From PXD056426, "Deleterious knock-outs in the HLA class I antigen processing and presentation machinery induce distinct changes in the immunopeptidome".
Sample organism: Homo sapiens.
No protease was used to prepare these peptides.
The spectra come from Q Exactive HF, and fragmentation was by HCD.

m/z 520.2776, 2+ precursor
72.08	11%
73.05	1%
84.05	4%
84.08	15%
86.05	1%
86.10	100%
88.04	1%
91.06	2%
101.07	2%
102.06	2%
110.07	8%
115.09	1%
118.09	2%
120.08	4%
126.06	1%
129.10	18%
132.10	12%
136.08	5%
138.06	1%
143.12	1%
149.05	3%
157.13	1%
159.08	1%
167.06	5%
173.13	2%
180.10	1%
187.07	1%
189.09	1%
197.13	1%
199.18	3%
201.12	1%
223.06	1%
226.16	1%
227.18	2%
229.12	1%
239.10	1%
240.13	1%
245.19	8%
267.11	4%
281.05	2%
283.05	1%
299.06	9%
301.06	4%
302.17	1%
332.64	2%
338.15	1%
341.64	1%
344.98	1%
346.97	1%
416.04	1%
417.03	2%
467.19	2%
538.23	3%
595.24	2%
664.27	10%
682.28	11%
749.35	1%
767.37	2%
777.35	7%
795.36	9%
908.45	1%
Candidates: {"HEAEAGSLLL": "confident, 99%"}
Chemical formula: C45H74N12O16 | Monoisotopic mass: 1038.5346 Da | Cleavages seen: 8 of 9 | Species: Homo sapiens | Observed mass: 1038.541 Da
Annotated peaks: imm E-H2O at 84.05; imm L/I at 86.10; imm E at 102.06; imm H at 110.07; y1 at 132.10; internal-SL-CO at 173.13; internal-SL at 201.12; y2-H2O at 227.18; y2 at 245.19; b2 at 267.11; b7-H2O²⁺ at 332.64; b3 at 338.15; b7²⁺ at 341.64; b4 at 467.19; b5 at 538.23; b6 at 595.24; b7-H2O at 664.27; b7 at 682.28; a8 at 767.37; b8-H2O at 777.35; b8 at 795.36; b9 at 908.45